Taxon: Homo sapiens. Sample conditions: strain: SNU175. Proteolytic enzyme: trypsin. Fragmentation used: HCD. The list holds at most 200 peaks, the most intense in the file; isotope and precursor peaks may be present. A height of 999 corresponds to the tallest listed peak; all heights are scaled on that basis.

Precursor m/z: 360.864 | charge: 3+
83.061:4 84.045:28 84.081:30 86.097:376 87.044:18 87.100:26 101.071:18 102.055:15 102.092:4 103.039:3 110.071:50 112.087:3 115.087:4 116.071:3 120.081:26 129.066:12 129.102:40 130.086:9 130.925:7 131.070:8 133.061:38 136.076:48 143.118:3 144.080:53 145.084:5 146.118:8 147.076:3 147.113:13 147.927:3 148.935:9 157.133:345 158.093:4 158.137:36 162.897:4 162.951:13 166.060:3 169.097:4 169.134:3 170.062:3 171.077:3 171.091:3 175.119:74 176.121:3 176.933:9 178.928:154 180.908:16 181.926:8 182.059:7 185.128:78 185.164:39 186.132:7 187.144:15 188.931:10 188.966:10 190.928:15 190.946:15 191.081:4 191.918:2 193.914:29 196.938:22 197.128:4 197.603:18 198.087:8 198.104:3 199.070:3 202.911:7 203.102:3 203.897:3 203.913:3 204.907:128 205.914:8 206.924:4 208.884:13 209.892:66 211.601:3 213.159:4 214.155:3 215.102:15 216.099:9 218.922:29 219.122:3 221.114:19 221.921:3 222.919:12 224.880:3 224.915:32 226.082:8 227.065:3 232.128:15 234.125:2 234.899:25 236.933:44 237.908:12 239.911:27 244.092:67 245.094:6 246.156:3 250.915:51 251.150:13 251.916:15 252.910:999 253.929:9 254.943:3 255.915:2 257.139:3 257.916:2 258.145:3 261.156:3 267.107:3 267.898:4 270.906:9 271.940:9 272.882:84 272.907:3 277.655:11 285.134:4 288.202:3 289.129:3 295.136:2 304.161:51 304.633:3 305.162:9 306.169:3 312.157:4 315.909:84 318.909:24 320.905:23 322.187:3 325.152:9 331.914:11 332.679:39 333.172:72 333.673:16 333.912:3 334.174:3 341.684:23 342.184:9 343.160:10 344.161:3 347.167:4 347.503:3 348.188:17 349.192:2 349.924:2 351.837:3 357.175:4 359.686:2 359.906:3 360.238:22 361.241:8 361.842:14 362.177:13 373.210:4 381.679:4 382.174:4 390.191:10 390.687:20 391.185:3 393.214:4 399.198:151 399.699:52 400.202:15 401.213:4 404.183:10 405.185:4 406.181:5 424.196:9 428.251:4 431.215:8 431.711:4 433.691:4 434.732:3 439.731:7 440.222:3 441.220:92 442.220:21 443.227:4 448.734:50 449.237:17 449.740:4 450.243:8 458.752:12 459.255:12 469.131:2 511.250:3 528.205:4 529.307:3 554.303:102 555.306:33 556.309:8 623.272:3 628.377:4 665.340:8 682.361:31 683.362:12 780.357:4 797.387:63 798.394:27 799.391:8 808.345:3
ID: ALVN(deam)QLHER
Reliability: near certain, 98%
Mods: deamidation on N4
Theoretical neutral mass: 1079.5724 Da
Matched intensity: 42%
Species: Homo sapiens
Residues the ladder does not order: A1-L2
Matched peaks: 84.045 is E-18 immonium | 86.097 is L/I immonium | 87.100 is L/I immonium isotope | 101.071 is Q immonium | 102.055 is E immonium | 110.071 is H immonium | 112.087 is R-17 immonium | 157.133 is a2 | 158.093 is y1-17 | 158.137 is a2 isotope | 175.119 is y1 | 176.121 is y1 isotope | 185.128 is b2 | 186.132 is b2 isotope | 221.114 is y3^2 | 277.655 is y4^2 | 304.161 is y2 | 305.162 is y2 isotope | 306.169 is y2 2nd isotope | 332.679 is y5-18^2 | 333.172 is y5-17^2 | 333.673 is y5-17^2 isotope | 334.174 is y5-17^2 2nd isotope | 341.684 is y5^2 | 342.184 is y5^2 isotope | 343.160 is VN(deam)Q internal | 344.161 is VN(deam)Q internal isotope | 357.175 is N(deam)QL internal | 390.191 is y6-18^2 | 390.687 is y6-17^2 | 391.185 is y6-17^2 isotope | 399.198 is y6^2 | 399.699 is y6^2 isotope | 400.202 is y6^2 2nd isotope | 424.196 is y3-17 | 439.731 is y7-18^2 | 440.222 is y7-17^2 | 441.220 is y3 | 442.220 is y3 isotope | 443.227 is y3 2nd isotope | 448.734 is y7^2 | 449.237 is y7^2 isotope | 449.740 is y7^2 2nd isotope | 554.303 is y4 | 555.306 is y4 isotope | 556.309 is y4 2nd isotope | 665.340 is y5-17 | 682.361 is y5 | 683.362 is y5 isotope | 780.357 is y6-17 | 797.387 is y6 | 798.394 is y6 isotope | 799.391 is y6 2nd isotope